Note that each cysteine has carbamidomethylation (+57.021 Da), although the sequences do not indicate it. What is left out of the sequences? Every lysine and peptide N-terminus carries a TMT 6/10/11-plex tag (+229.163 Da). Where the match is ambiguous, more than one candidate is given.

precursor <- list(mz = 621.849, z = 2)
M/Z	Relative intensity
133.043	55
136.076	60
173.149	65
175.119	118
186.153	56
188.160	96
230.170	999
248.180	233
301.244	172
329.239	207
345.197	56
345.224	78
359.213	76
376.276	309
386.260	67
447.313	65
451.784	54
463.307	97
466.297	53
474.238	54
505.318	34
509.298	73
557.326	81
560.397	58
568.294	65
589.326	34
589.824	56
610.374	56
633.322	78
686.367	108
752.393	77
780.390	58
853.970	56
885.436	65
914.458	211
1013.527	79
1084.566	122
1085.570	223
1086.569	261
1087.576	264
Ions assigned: y1 = 376.276, y2 = 463.307, y3 = 610.374, y6 = 914.458, b1 = 329.239, b2 = 386.260, b4 = 633.322, b5 = 780.390, y4-H2O = 752.393, a1 = 301.244, imm. C(cam) = 133.043, whole tag = 230.170
Proposed peptide: VGSCFSK
Estimated probability: 0.99
Could also be: none
Theoretical neutral mass: 1241.6844 Da | Backbone bonds with an ion: 5 of 6 | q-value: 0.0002 | Source protein: Noggin (NOG, Q13253) | Organism: Homo sapiens

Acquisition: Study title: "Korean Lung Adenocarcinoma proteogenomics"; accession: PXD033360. Sample source (organism): Homo sapiens. The peptides come from proteins digested with trypsin. Acquisition: HCD on Q Exactive.